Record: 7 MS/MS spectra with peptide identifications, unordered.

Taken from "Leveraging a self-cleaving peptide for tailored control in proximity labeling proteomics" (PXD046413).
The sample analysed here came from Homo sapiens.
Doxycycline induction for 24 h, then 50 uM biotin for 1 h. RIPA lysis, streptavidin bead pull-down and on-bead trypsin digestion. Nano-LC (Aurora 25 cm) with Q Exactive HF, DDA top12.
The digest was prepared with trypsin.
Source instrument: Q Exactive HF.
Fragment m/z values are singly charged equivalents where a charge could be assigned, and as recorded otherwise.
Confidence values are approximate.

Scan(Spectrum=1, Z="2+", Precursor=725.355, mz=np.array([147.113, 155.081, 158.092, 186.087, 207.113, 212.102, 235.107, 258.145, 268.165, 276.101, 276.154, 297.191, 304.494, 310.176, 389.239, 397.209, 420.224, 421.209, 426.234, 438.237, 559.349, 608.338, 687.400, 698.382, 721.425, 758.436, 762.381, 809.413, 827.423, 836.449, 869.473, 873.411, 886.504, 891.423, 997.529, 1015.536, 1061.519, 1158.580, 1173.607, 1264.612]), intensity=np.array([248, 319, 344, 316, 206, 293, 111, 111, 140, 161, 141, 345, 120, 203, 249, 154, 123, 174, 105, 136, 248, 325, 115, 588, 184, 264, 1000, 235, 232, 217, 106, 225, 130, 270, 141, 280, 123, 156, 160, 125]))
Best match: AGM[+15.9949]SAEQAQGLLEK with an M+1 precursor
Probability correct: 0.85
Calculated mass: 1447.6977 Da
Assigned peaks: 212.10 b3-CH4SO, 1015.54 y9, 758.44 y7, 389.24 y3, 147.11 y1, 559.35 y5, 276.10 b3, 1173.61 y11, 276.15 y2, 997.53 y9-H2O, 886.50 y8, 687.40 y6, 258.15 y2-H2O, 869.47 y8-NH3

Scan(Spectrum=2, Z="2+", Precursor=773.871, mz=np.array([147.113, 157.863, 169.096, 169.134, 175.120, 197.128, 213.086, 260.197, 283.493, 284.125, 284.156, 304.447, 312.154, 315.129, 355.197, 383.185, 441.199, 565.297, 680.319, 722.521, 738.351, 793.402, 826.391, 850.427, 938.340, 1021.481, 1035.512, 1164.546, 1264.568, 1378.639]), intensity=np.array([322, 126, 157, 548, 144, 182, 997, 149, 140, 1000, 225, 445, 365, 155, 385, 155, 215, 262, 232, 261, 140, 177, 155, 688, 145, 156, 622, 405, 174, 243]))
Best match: APDVEGQGLDW[+31.9898]SLK
Probability correct: 0.85
Calculated mass: 1545.7311 Da
Source protein: Neuroblast differentiation-associated protein AHNAK (AHNAK, Q09666)
Assigned peaks: 284.13 b3, 213.09 internal PD, 850.43 y7, 1035.51 y9, 1164.55 y10, 355.20 a4, 312.15 internal PDV, 147.11 y1, 565.30 y4, 1378.64 y12, 680.32 y5, 441.20 internal PDVE, 793.40 y6, 169.10 b2, 383.19 b4, 315.13 internal EGQ, 260.20 y2, 738.35 y13^2

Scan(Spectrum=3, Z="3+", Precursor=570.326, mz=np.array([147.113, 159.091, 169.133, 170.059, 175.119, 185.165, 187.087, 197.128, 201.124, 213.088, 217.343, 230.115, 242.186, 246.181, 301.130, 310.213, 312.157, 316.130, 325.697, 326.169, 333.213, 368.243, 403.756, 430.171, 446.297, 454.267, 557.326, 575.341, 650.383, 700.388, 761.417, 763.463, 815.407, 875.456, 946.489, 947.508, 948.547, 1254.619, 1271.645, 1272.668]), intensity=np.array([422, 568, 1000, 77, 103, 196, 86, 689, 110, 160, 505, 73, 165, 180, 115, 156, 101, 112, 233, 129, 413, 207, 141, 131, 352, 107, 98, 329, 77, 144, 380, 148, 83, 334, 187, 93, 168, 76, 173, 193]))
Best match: PVIKPDIANWELSVK
Probability correct: 0.99
Calculated mass: 1707.9560 Da
Source protein: Propionyl-CoA carboxylase alpha chain, mitochondrial (PCCA, P05165)
Assigned peaks: 169.13 a2, 197.13 b2, 159.09 imm W, 147.11 y1, 333.21 y3, 761.42 y6, 446.30 y4, 875.46 y7, 575.34 y5, 325.70 b6^2, 946.49 y8, 246.18 y2, 1271.65 y11, 948.55 b9, 242.19 internal IK, 213.09 internal PD, 310.21 b3, 763.46 b7, 700.39 y12^2, 430.17 internal NWE, 326.17 internal PDI, 301.13 internal NW, 316.13 internal WE, 201.12 internal LS, 454.27 internal IKPD, 557.33 y5-H2O, 650.38 b6, 1254.62 y11-NH3

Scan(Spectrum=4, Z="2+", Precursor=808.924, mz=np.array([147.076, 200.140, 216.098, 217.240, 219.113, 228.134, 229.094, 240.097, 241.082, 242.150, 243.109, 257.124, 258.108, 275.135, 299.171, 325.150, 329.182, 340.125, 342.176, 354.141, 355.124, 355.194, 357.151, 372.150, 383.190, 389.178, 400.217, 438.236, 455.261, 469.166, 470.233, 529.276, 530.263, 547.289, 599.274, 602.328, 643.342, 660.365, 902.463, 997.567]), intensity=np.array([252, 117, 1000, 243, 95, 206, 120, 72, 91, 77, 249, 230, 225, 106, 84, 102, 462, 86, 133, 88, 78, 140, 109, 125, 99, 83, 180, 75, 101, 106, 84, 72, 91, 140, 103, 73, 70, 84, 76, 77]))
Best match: TNIAFLQNVLNNQQ
Probability correct: 0.99
Calculated mass: 1615.8318 Da
Source protein: Pyruvate carboxylase, mitochondrial (PC, P11498)
Assigned peaks: 216.10 b2, 329.18 b3, 147.08 y1, 243.11 internal QN, 257.12 y2-H2O, 258.11 y2-NH3, 228.13 internal NI, 400.22 b4, 547.29 b5, 342.18 internal QNV, 372.15 y3-NH3, 229.09 internal NN, 200.14 internal NI-CO, 357.15 internal NNQ, 275.14 y2, 599.27 y5-NH3, 455.26 internal LQNV, 383.19 b4-NH3, 219.11 internal AF, 530.26 b5-NH3, 470.23 internal LNNQ, 660.37 b6, 299.17 internal NIA, 389.18 y3, 242.15 internal LQ, 529.28 b5-H2O, 643.34 b6-NH3

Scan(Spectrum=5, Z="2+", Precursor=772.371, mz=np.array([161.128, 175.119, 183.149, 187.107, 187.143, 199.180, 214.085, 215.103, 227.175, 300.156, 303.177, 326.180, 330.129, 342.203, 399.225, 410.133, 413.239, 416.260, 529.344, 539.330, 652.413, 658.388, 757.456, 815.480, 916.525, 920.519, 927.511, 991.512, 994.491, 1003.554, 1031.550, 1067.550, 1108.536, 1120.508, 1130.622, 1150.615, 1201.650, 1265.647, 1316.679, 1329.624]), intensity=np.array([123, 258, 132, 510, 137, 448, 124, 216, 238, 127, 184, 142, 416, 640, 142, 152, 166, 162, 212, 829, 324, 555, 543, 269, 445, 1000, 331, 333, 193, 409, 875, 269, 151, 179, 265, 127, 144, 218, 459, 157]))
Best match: DVDFM[+15.9949]YVELIQR
Probability correct: 0.90
Calculated mass: 1542.7388 Da
Source protein: DNA-dependent protein kinase catalytic subunit (PRKDC, P78527)
Assigned peaks: 920.52 y7, 342.20 internal VEL, 658.39 y5, 757.46 y6, 187.11 a2, 330.13 b3, 1003.55 y8-CH4SO, 1067.55 y8, 175.12 y1, 1265.65 y10-CH4SO, 215.10 b2, 529.34 y4, 303.18 y2, 416.26 y3

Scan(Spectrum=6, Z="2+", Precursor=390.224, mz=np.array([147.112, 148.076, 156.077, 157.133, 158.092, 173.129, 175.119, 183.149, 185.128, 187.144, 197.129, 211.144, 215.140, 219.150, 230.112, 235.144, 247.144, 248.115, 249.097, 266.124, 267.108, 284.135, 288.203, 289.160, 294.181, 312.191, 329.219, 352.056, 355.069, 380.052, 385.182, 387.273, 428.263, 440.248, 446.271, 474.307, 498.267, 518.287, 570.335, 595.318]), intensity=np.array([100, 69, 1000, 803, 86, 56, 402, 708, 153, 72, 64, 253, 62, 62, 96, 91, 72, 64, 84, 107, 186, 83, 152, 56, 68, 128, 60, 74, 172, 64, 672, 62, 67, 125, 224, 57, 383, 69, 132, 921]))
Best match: ALPITQH
Probability correct: 0.99
Calculated mass: 778.4337 Da
Source protein: Pre-mRNA-splicing factor SYF1 (XAB2, Q9HCS7)
Assigned peaks: 156.08 y1, 595.32 y5, 157.13 a2, 183.15 internal LP-CO, 385.18 y3, 498.27 y4, 211.14 internal LP, 267.11 y2-NH3, 185.13 b2, 312.19 internal PIT, 440.25 internal PITQ, 266.12 y2-H2O, 230.11 internal TQ, 284.14 y2, 187.14 internal IT-CO, 294.18 internal PIT-H2O, 197.13 internal IT-H2O, 215.14 internal IT, 289.16 y5-H2O^2

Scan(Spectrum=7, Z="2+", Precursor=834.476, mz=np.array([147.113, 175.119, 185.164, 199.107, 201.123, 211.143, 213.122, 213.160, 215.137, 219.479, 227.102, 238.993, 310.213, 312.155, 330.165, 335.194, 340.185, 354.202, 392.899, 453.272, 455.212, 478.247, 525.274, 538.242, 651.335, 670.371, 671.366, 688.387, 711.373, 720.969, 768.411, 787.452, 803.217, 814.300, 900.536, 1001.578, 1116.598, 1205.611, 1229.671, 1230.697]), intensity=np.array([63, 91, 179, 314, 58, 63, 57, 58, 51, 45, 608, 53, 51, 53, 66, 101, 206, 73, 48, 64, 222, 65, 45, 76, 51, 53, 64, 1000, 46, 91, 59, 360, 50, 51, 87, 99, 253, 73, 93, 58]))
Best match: LVPELDTIVPLE[+14.0157]STK
Probability correct: 0.90
Calculated mass: 1666.9393 Da
Source protein: Propionyl-CoA carboxylase beta chain, mitochondrial (PCCB, P05166)
Assigned peaks: 688.39 y6, 227.10 internal PE, 787.45 y7, 199.11 internal PE-CO, 1116.60 y10, 455.21 internal PELD, 340.19 internal PEL, 185.16 a2, 335.19 y3, 1001.58 y9, 900.54 y8, 354.20 internal PLE[+14.0157], 330.17 internal LDT, 478.25 y4, 453.27 internal VPLE[+14.0157], 671.37 y6-NH3, 147.11 y1, 211.14 internal PL, 768.41 b7, 213.16 b2, 312.16 internal LDT-H2O, 670.37 y6-H2O, 215.14 internal TI, 310.21 b3